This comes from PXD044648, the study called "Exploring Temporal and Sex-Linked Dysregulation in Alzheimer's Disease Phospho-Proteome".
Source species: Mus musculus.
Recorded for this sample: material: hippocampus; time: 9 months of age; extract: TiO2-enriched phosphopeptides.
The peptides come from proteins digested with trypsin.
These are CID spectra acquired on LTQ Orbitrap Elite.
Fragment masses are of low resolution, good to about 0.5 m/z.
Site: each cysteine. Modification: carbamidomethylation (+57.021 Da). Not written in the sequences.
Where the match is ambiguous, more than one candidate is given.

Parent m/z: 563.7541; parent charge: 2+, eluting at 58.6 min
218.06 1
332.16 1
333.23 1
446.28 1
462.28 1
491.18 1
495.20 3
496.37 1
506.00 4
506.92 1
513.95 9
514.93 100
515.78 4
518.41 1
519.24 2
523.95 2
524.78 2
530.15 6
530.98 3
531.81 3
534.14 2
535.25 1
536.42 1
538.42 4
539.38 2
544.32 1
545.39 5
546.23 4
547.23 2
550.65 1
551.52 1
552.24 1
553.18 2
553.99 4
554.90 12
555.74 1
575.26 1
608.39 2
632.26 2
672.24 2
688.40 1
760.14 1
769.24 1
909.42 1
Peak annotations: 514.93 (prec-H3PO4 2+), 534.14 (b5-H2O), 554.90 (prec-H2O 2+)
Interpretation: S[+79.9663]PSSLLEDAK
Chance of being right: 90%
Not ruled out: SPS[+79.9663]SLLEDAK (5%)
Localization is not certain.
Mods: phosphorylation on S1 | Formula: C44H76N11O21P | Calculated monoisotopic mass: 1125.4955 Da | Explained intensity: 56% | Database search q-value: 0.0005 | Species: Mus musculus | Residues whose order the peaks leave open: S1-K10